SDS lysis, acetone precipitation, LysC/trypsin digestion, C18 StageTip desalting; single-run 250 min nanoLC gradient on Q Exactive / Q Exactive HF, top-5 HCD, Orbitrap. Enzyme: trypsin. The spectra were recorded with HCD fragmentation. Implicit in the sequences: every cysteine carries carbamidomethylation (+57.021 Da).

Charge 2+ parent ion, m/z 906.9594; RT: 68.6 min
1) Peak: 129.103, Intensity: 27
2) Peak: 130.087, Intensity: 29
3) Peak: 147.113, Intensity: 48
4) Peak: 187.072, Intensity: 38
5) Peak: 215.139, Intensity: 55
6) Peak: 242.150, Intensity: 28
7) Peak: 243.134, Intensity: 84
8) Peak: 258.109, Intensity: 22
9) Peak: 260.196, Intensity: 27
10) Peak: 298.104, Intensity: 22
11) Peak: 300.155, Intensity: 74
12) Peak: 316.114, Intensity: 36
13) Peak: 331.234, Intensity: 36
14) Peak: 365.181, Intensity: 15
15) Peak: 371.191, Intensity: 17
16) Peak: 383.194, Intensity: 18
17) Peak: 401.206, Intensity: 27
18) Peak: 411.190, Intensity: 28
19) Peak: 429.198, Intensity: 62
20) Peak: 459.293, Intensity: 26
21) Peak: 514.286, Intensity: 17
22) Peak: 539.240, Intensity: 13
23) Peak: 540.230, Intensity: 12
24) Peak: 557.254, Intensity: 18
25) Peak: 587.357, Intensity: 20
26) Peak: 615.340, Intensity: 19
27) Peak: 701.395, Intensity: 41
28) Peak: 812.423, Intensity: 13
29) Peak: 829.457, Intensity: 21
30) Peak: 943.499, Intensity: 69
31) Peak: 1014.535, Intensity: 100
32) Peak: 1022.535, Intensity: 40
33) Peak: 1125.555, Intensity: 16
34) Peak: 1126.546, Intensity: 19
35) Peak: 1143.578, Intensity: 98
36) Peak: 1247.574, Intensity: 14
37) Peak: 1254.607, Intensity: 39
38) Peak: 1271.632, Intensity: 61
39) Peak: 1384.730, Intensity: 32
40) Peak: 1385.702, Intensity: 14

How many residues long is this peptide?
The peptide is 16 residues long.

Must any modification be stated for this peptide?
The answer is no.

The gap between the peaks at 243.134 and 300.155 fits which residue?
The gap comes to 57.021. The residue that fits is glycine (G), residue mass 57.021.

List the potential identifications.
LEGELQEANQNQQALK (confidence 99%)

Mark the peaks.
y1-H2O 129.10
y1-NH3 130.09
y1 147.11
int. EG 187.07
a2 215.14
int. LQ 242.15
b2 243.13
int. QE 258.11
y2 260.20
int. EGE-H2O 298.10
b3 300.16
int. EGE 316.11
y3 331.23
int. ELQ 371.19
a4 401.21
b4-H2O 411.19
b4 429.20
y4 459.29
y5 587.36
y6 701.40
y7-NH3 812.42
y7 829.46
y8 943.50
y9 1014.54
y10-H2O 1125.56
y10-NH3 1126.55
y10 1143.58
y11-NH3 1254.61
y11 1271.63
y12 1384.73

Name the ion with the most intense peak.
The signal at m/z 1014.535 corresponds to y9, namely the last 9 residues (ANQNQQALK), charge 1+.

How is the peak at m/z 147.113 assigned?
The m/z 147.113 peak is y1, meaning the last residue (K), charge 1+.

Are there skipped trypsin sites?
Missed sites: 0.